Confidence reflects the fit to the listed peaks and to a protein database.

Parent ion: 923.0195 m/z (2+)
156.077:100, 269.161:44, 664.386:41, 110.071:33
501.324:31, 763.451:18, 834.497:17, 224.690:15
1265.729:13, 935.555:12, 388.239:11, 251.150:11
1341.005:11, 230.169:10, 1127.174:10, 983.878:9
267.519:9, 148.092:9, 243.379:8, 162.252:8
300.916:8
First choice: (tmt)-SAIYVATVETLAQLH
Certainty: 99%
Alternative assignments: none in contention
PTMs: a TMT 6/10/11-plex tag on the N-terminus | Precursor error: -0.1 ppm | Intensity explained: 74% | Backbone bonds with an ion: 7 of 14 | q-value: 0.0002 | Specificity: one end was not made by the enzyme
Ion assignments:
156.077:100 = y1, 269.161:44 = y2, 664.386:41 = b4, 110.071:33 = imm. H
501.324:31 = b3, 763.451:18 = b5, 834.497:17 = b6, 224.690:15 = ?
1265.729:13 = ?, 935.555:12 = ?, 388.239:11 = b2, 251.150:11 = y2-H2O
1341.005:11 = ?, 230.169:10 = whole tag, 1127.174:10 = ?, 983.878:9 = ?
267.519:9 = ?, 148.092:9 = ?, 243.379:8 = ?, 162.252:8 = ?
300.916:8 = ?

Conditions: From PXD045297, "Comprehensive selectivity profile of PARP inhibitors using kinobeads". Sample species: Homo sapiens. Recorded for this sample: material: lysate mix of HEK293, K-562, HepG2 cells and placenta; method: kinobeads pull-down, TMT labelled. Enzyme: trypsin.